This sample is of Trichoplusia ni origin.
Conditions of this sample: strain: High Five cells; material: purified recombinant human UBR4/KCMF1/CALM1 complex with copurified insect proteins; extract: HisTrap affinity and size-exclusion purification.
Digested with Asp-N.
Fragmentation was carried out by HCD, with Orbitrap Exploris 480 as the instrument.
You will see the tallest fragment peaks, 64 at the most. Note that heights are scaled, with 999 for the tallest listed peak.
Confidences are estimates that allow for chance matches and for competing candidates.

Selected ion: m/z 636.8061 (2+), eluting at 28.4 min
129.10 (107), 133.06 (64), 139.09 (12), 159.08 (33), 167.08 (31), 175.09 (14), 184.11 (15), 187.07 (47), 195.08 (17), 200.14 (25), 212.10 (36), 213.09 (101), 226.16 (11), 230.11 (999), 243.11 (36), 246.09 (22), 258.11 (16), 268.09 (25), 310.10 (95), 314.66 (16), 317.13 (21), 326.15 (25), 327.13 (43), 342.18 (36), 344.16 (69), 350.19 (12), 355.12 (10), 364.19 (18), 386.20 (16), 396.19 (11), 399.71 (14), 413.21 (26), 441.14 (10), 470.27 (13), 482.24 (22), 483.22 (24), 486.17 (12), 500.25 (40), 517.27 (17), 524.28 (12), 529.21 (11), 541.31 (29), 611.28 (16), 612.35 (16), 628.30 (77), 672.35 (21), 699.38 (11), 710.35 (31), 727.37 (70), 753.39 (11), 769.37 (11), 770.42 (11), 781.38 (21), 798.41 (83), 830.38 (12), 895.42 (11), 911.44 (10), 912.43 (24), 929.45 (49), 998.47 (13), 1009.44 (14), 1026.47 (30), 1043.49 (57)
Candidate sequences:
#1 DAAKNQVAMNPN (99%)
Formula: C51H85N17O19S
Precursor mass error: +3.8 ppm
Explained intensity: 81%
Bonds covered: 10 of 11
Precursor neutral mass: 1271.598 Da
Specificity: one end was not made by the enzyme
Ions assigned:
133.06,y1
230.11,y2
344.16,y3
187.07,b2
258.11,b3
386.20,b4
500.25,b5
628.30,b6
314.66,b6++
727.37,b7
364.19,b7++
798.41,b8
399.71,b8++
929.45,b9
1043.49,b10
212.10,y2-H2O
213.09,y2-NH3
326.15,y3-H2O
327.13,y3-NH3
529.21,y5-NH3
998.47,y9-NH3
482.24,b5-H2O
483.22,b5-NH3
611.28,b6-NH3
710.35,b7-NH3
781.38,b8-NH3
911.44,b9-H2O
912.43,b9-NH3
1026.47,b10-NH3
159.08,a2
699.38,a7
770.42,a8
200.14,int AK
243.11,int NQ
246.09,int MN
317.13,int AMN
342.18,int NQV
413.21,int NQVA
470.27,int KNQV